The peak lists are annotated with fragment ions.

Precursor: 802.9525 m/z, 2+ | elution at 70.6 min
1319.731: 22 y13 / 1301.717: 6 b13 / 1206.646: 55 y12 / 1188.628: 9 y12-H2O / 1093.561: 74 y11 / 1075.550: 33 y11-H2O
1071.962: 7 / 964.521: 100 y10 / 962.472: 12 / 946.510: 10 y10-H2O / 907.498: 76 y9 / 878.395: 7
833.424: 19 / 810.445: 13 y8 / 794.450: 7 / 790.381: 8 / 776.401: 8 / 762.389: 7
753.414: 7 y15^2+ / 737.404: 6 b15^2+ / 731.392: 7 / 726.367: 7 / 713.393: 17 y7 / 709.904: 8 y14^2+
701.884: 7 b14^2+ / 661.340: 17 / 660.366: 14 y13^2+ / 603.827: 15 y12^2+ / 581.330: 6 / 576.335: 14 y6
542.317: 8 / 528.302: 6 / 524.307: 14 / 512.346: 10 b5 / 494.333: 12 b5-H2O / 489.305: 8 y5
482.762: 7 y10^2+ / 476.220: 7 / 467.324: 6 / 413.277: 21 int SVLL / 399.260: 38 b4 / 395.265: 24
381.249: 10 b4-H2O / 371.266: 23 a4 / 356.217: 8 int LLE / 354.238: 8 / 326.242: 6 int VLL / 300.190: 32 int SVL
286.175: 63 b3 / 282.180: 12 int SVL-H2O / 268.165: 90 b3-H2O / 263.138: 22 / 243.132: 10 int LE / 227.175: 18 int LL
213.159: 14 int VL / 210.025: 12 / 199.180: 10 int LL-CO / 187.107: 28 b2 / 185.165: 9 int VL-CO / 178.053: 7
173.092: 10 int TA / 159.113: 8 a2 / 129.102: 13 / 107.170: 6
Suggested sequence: VSVLLEGPPHSGKTAL
Chance of being right: 99%
Elemental formula: C72H121N19O22
Theoretical neutral mass: 1603.8934 Da
Precursor error: -1.8 ppm
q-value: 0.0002
Taxon: Homo sapiens
Order not shown by the fragments: G12-K13

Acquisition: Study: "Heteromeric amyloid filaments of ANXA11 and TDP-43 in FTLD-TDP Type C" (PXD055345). The origin of the sample is Homo sapiens. Sample conditions: material: prefrontal cortex, sarkosyl-insoluble filament extract; clinical group: FTLD-TDP type C; extract: sarkosyl-insoluble, chymotrypsin digest; fraction: 4. The proteins underwent chymotrypsin digestion. Note that the data were acquired on Q Exactive Plus with HCD fragmentation.